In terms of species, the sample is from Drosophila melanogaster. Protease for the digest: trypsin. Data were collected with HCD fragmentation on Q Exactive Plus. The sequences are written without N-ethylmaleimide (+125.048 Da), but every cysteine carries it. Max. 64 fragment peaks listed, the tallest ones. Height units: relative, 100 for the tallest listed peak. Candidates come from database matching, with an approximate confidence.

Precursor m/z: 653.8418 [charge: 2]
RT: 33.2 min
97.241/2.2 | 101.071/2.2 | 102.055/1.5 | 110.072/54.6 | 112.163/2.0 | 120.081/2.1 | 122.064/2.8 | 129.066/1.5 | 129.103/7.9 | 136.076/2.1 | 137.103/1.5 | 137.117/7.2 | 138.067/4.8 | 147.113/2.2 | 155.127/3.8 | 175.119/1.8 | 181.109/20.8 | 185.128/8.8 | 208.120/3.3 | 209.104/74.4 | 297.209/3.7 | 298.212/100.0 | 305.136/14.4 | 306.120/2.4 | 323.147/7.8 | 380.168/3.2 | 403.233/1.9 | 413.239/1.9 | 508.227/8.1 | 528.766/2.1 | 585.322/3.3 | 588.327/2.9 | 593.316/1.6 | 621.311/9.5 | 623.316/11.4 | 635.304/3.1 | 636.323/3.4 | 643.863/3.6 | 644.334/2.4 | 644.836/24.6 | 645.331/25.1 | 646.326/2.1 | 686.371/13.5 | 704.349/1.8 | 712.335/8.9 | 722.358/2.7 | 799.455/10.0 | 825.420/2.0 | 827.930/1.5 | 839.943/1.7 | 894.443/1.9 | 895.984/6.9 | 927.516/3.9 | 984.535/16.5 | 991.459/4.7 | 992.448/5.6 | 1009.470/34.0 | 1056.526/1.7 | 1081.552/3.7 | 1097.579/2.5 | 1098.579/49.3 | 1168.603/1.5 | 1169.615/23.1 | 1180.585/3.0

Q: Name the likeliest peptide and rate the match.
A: HANGQITTADLR[Label:13C(6)15N(4)]
Match confidence: very high

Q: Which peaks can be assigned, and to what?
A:
y2	298.212
b2	209.104
H immonium	110.072
y10	1098.579
b10	1009.470
precursor-17^2+	645.331
precursor-18^2+	644.836
y11	1169.615
a2	181.109
y9	984.535
b3-18	305.136
y6	686.371
y7	799.455
b6	621.311
y1	185.128
b5	508.227
b3	323.147
b10-17	992.448
b10-18	991.459
y8	927.516
y10-17	1081.552
y5	585.322
b4	380.168
b7	722.358
b3-17	306.120
Q immonium	101.071
b9	894.443
y3	413.239
b7-18	704.349
a6	593.316

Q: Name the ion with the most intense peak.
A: The peak at m/z 298.212 comes from y2, that is, the last 2 residues (LR), charge 1+.